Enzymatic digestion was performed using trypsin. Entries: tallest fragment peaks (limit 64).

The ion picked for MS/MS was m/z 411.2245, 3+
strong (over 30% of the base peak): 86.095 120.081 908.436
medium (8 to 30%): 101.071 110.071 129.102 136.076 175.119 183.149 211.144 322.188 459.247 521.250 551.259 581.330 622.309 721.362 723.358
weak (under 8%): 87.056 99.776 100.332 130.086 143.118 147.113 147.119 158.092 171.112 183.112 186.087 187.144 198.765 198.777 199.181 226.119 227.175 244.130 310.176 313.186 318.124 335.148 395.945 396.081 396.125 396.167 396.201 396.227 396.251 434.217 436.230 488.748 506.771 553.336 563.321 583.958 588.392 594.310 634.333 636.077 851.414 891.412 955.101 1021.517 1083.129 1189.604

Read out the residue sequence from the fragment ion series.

The precursor ion at m/z 411.2245 carries charge 3+, so its neutral mass is 1230.652 Da.

The y ladder begins at 19.018 (water plus a proton) and is read from the C-terminus:
y1 175.119: +156.101 = R
y2 322.188: +147.069 = F
y3 459.247: +137.059 = H
y4 622.309: +163.062 = Y
y5 723.358: +101.049 = T
y6 851.414: +128.056 = Q
y7 908.436: +57.022 = G
y8 1021.517: +113.081 = L/I
Going from the last y ion to the whole peptide (MH+): 210.14 = a gap that fits L/I + P (order open)

The steps fix <210.14>LGQTYHFR, where a mass stands for residues that they leave open. Read L as L or I.

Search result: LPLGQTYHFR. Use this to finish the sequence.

210.14 = LP (calculated 210.137)
Peptide mass: 1230.651 Da (calculated).

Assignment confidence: high, 99%
Interpreted peaks:
ion	m/z
immonium L/I	86.095
y7	908.436
immonium F	120.081
y5	723.358
a2	183.149
immonium Y	136.076
y3	459.247
y4	622.309
y1	175.119
immonium H	110.071
y2	322.188
b2	211.144
immonium Q	101.071
int PLGQ	396.227
y8	1021.517
y7-NH3	891.412
int LG-CO	143.118
y6	851.414
y1-NH3	158.092
int GQ	186.087
int LG	171.112